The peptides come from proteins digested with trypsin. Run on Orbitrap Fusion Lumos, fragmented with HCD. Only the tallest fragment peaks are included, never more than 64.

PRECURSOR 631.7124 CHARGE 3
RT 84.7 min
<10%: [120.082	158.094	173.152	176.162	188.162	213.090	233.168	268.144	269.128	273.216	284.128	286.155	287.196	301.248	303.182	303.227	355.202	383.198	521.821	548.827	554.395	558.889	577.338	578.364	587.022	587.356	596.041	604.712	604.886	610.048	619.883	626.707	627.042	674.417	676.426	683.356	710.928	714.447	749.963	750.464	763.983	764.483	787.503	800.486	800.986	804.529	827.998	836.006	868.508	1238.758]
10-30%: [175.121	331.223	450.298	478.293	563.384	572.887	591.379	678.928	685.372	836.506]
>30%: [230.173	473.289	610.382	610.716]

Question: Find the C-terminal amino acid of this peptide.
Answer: R, arginine.

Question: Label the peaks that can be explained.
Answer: 120.082 [immonium F] | 158.094 [y1-NH3] | 175.121 [y1] | 230.173 [tag ion] | 284.128 [internal PDA] | 286.155 [y2-NH3] | 303.182 [y2] | 303.227 [a1] | 331.223 [b1] | 383.198 [internal PDAV] | 450.298 [a2] | 473.289 [y4] | 478.293 [b2] | 521.821 [y7^2] | 563.384 [a3] | 578.364 [y8^2] | 591.379 [b3] | 604.886 [b6^2] | 610.382 [precursor-CH4SO^3] | 610.716 [precursor-CH4SO^3 13C] | 674.417 [b4-CH4SO] | 685.372 [y6] | 710.928 [b8^2] | 787.503 [b5-CH4SO] | 1238.758 [y9-CH4SO]

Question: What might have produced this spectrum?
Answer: (tmt)-TFIM(ox)LK(tmt)PDAVQR
Posterior probability: 99%
Next best: none